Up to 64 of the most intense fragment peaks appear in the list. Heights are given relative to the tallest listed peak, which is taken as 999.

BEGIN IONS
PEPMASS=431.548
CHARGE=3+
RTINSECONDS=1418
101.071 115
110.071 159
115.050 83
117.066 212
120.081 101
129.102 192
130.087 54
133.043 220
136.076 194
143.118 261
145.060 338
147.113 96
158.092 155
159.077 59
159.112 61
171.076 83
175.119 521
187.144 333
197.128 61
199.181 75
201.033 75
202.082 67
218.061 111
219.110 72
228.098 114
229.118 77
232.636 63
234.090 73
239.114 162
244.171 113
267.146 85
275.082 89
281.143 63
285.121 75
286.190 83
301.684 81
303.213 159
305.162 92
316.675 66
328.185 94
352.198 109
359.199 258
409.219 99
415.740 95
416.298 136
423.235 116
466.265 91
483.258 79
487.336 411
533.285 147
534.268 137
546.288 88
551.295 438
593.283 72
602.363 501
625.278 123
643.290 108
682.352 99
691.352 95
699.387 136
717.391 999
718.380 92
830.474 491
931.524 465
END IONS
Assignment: SGGC(cam)TLDDAIKR [very high, 99%]
Molecular formula: C51H89N17O20S
Calculated mass: 1291.6190 Da
Matched intensity: 56%
Backbone bonds with an ion: 10 of 11
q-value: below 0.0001
Annotated peaks: y1 = 175.119; y2 = 303.213; y3 = 416.298; y4 = 487.336; y4++ = 244.171; y5 = 602.363; y5++ = 301.684; y6 = 717.391; y6++ = 359.199; y7 = 830.474; y7++ = 415.740; y8 = 931.524; y8++ = 466.265; b2 = 145.060; b3 = 202.082; y1-NH3 = 158.092; y2-NH3 = 286.190; y6-H2O = 699.387; a2 = 117.066; internal GG = 115.050; internal GC(cam) = 218.061; internal LD = 229.118; internal GGC(cam) = 275.082; imm(C(cam)) = 133.043

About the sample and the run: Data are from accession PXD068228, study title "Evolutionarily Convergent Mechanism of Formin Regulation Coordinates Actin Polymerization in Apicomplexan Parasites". The sample was sourced from Toxoplasma gondii ME49. Sample details: strain: ME49; extract: in-gel tryptic digest. Digest: trypsin. Source instrument: Orbitrap Eclipse.